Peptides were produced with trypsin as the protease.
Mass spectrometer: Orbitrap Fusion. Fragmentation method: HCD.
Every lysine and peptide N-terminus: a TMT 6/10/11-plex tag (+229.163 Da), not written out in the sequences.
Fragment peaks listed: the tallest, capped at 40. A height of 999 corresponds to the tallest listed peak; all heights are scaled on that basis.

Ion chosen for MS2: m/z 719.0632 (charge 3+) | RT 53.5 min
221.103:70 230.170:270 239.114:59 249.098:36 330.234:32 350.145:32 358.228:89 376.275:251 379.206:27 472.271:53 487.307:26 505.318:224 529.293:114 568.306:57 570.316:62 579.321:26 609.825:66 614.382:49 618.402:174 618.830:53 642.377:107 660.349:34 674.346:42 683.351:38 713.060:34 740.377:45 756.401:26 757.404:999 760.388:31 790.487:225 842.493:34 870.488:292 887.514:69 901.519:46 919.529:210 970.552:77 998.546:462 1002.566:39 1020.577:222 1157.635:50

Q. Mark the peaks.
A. 376.28 -> y1, 505.32 -> y2, 618.40 -> y3, 790.49 -> y5, 919.53 -> y6, 1020.58 -> y7, 1157.64 -> y8, 579.32 -> y8^2, 358.23 -> b1, 472.27 -> b2, 529.29 -> b3, 642.38 -> b4, 757.40 -> b5, 870.49 -> b6, 998.55 -> b7, 568.31 -> b8^2, 618.83 -> b9^2, 683.35 -> b10^2, 487.31 -> y2-H2O, 901.52 -> y6-H2O, 1002.57 -> y7-H2O, 570.32 -> y8-H2O^2, 740.38 -> b5-NH3, 609.83 -> b9-H2O^2, 674.35 -> b10-H2O^2, 760.39 -> b12-H2O^2, 330.23 -> a1, 614.38 -> a4, 842.49 -> a6, 970.55 -> a7, 713.06 -> parent-H2O^3, 221.10 -> internal-HT-H2O, 239.11 -> internal-HT, 379.21 -> internal-IQH, 230.17 -> tag ion

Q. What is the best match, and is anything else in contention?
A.
  QNGLDIQHTEATLEK	0.99